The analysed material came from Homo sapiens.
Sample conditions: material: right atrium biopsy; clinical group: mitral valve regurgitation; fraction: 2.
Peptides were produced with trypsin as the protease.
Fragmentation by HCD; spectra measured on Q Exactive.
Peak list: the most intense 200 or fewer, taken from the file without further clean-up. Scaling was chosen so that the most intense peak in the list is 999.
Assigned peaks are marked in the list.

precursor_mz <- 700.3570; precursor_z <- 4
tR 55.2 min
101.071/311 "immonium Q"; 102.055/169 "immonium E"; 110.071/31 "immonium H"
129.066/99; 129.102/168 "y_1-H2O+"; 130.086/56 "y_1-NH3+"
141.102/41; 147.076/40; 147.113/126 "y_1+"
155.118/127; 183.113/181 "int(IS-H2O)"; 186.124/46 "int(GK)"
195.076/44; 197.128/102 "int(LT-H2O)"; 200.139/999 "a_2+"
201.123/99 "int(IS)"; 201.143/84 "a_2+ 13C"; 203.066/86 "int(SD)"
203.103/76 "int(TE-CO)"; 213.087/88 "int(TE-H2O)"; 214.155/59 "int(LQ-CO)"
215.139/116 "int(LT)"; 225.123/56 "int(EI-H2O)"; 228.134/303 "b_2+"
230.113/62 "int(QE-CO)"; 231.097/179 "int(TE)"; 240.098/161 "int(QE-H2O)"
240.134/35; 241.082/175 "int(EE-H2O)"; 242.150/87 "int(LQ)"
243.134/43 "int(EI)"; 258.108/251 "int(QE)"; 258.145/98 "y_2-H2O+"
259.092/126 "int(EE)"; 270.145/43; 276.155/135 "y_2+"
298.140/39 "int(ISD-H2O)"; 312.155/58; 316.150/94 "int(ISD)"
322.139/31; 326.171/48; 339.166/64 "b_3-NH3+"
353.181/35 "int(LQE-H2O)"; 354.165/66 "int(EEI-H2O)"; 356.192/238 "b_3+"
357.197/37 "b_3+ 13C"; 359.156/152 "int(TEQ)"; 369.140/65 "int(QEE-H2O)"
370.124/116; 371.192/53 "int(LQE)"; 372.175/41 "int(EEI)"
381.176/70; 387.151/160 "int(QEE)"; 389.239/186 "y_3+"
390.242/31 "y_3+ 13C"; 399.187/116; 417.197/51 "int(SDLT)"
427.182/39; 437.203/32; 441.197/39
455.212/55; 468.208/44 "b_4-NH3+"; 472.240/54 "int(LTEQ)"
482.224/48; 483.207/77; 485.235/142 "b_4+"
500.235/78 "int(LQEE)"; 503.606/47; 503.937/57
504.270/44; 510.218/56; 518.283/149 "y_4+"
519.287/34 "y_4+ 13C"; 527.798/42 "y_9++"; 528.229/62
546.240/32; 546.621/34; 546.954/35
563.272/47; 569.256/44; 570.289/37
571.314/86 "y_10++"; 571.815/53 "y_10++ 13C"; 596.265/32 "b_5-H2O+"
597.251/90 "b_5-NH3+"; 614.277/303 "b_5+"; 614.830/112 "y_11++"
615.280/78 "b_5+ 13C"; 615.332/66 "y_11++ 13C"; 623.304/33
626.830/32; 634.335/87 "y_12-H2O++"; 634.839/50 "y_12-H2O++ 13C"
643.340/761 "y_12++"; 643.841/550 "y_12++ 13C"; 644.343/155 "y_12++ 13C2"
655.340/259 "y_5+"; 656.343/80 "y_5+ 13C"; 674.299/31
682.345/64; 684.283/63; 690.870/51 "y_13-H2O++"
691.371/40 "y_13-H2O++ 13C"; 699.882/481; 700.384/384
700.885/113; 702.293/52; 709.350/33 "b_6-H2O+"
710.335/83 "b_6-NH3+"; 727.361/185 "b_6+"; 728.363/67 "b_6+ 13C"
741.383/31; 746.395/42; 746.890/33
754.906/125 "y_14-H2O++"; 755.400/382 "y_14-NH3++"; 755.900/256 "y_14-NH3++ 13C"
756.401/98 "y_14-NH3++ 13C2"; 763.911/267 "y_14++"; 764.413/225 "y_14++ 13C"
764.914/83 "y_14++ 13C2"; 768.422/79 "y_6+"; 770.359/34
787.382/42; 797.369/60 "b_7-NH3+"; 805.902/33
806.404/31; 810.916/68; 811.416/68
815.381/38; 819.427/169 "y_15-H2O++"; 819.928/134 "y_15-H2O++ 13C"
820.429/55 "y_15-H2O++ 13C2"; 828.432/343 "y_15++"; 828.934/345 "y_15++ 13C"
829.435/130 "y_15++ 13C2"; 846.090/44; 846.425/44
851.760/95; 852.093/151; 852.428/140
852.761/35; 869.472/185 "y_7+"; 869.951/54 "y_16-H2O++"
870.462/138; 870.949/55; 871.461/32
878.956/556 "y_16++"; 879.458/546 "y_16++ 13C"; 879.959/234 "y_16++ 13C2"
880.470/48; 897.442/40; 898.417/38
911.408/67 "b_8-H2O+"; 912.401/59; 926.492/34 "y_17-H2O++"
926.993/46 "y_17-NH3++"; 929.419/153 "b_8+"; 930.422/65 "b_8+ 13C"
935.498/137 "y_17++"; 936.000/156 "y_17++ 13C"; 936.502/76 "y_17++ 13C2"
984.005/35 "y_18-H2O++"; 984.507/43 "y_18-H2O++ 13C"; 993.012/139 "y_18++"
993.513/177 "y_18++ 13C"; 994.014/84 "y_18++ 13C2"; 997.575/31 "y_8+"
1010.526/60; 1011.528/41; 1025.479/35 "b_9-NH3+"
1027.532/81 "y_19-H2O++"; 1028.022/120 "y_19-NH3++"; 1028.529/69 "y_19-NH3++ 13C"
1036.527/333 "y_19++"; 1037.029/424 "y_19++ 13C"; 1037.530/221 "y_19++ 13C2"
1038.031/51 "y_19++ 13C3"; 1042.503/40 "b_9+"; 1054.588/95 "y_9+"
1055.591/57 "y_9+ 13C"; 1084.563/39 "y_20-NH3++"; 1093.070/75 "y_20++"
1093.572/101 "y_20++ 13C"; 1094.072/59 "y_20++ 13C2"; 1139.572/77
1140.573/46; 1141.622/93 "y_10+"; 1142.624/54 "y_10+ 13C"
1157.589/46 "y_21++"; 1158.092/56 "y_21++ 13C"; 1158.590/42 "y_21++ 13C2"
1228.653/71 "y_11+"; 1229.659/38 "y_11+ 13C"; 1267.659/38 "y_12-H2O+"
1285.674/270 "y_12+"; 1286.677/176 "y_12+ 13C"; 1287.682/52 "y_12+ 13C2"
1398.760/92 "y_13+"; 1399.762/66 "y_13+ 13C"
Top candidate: NLQEEISDLTEQLGSSGKTIHELEK [almost certain, 99%]
Elemental formula: C118H196N32O46
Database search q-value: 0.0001
From protein: Myosin-7 (MYH7, P12883)
Protein positions: 1504-1528
Protein's organism: Homo sapiens